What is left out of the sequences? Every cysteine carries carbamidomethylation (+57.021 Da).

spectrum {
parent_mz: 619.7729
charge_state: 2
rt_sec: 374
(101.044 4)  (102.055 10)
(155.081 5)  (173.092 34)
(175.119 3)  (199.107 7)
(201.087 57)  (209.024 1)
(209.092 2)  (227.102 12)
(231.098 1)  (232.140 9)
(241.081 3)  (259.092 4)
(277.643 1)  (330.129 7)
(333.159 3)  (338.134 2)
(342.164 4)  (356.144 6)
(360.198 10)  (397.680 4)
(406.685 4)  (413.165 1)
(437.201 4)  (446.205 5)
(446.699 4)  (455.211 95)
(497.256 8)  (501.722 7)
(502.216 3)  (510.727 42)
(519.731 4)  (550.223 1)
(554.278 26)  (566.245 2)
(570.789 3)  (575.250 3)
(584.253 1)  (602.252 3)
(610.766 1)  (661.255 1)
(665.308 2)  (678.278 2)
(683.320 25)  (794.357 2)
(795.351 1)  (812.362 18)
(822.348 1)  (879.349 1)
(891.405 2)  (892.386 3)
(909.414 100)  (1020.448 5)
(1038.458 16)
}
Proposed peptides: {"AEEPEEGHQGR": 0.99}
Matched intensity: 94%; Bond coverage: 10 of 10; Source protein: Isoform 2 of Sarcalumenin (SRL, Q86TD4-1); Position in protein: 461-471; Organism: Homo sapiens; Order not shown by the fragments: none
Matched peaks:
102.06  Imm-E
173.09  a2+
175.12  y1+
199.11  internal EP-CO
201.09  b2+
209.09  internal EP-H2O
227.10  internal EP
231.10  internal EE-CO
232.14  y2+
241.08  internal EE-H2O
259.09  internal EE
277.64  y5++
330.13  b3+
333.16  y6-H2O++
338.13  internal EEP-H2O
342.16  y6++
356.14  internal EEP
360.20  y3+
397.68  y7-H2O++
406.69  y7++
413.17  internal PEEG
446.21  y8-H2O++
446.70  y8-NH3++
455.21  y8++
497.26  y4+
510.73  y9-H2O++
519.73  y9++
550.22  internal PEEGH
554.28  y5+
575.25  y10-H2O++
584.25  y10++
610.77  parent-H2O++
665.31  y6-H2O+
678.28  internal PEEGHQ
683.32  y6+
794.36  y7-H2O+
812.36  y7+
879.35  b8+
891.41  y8-H2O+
892.39  y8-NH3+
909.41  y8+
1020.45  y9-H2O+
1038.46  y9+

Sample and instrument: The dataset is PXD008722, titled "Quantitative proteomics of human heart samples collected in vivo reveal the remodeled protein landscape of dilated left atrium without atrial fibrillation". The biological material was derived from Homo sapiens. The sample: material: right atrium biopsy; clinical group: mitral valve regurgitation; fraction: 2. Proteolytic enzyme: trypsin. The fragmentation method was HCD, and the measurements were made on Q Exactive.